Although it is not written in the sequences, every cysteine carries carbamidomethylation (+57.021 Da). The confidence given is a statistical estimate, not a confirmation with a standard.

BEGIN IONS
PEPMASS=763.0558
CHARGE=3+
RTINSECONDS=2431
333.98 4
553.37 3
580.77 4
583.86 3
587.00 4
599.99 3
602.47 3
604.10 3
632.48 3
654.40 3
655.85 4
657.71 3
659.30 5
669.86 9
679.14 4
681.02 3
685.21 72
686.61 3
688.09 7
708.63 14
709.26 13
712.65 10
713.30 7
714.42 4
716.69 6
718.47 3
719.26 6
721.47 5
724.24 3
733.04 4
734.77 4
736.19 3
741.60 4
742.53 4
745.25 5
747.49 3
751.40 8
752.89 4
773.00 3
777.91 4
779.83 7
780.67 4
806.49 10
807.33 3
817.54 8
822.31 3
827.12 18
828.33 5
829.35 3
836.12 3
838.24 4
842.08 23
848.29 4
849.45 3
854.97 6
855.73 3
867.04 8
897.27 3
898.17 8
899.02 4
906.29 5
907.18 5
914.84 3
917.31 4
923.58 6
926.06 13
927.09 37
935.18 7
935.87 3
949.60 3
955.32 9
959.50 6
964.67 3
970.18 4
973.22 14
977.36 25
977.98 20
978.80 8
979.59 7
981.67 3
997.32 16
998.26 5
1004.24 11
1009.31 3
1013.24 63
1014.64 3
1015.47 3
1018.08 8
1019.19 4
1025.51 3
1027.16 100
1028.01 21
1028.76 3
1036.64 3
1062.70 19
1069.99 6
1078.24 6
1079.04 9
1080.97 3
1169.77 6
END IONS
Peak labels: 712.65 -> y14-H2O²⁺ | 806.49 -> y16²⁺ | 842.08 -> y17²⁺ | 927.09 -> y19²⁺ | 977.36 -> y20²⁺ | 1004.24 -> y21-H2O²⁺ | 1013.24 -> y21²⁺ | 1079.04 -> y22²⁺
Suggested sequence: MMATGIAGIGLATDSMSAVKYAK
Chance of being right: 0.99
Other contenders: none
Mods: none | Molecular formula: C98H167N25O31S3 | Monoisotopic mass: 2286.1422 Da | Mass error: +1.5 ppm | Protein match: Formate acetyltransferase (C8U37_10680, A0A2T5IM95) | Organism: Trichococcus patagoniensis | Precursor neutral mass: 2286.146 Da | Stretches of unproven order: G5-I6, G8-K23

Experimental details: Source organism: Trichococcus patagoniensis. Digested with trypsin. Fragmentation: CID; instrument: LTQ Orbitrap. Expect fragment mass errors of up to 0.5 m/z.